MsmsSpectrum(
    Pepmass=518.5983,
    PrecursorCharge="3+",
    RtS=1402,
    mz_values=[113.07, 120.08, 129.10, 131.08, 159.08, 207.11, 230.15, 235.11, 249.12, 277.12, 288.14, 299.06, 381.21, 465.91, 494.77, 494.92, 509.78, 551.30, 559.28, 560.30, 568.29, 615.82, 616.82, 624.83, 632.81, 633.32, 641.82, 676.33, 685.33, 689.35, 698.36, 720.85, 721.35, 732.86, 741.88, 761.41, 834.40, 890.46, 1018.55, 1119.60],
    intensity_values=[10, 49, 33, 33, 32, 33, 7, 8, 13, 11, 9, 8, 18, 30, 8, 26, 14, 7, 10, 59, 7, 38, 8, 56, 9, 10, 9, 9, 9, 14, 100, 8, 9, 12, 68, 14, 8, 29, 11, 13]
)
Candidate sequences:
- ASFETKESRKEEL (confidence 99%)
Elemental formula: C66H108N18O25
Theoretical neutral mass: 1552.7733 Da
Explained intensity: 82%
Cleavages seen: 7 of 12
Protein match: Destrin (DSTN, P60981)
Location: 87-99
Organism: Homo sapiens
Observed mass: 1552.773 Da
Order not fixed by the main ion series: S8-L13
Matched peaks: 120.08 is imm. F; 131.08 is a(2); 159.08 is b(2); 207.11 is int. SF-CO; 230.15 is int. TK; 235.11 is int. SF; 249.12 is int. FE-CO; 277.12 is int. FE; 288.14 is b(3)-H2O; 381.21 is y(6)++; 465.91 is y(11)+++; 494.92 is y(12)+++; 509.78 is y(8)++; 551.30 is y(9)-H2O++; 560.30 is y(9)++; 615.82 is y(10)-H2O++; 624.83 is y(10)++; 689.35 is y(11)-H2O++; 698.36 is y(11)++; 732.86 is y(12)-H2O++; 741.88 is y(12)++; 761.41 is y(6); 890.46 is y(7); 1018.55 is y(8); 1119.60 is y(9)

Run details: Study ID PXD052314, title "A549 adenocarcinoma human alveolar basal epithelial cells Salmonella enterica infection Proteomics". The study covers Escherichia coli and Homo sapiens. No digest: the peptides were measured without adding a protease. Instrument: Orbitrap Exploris 480, HCD.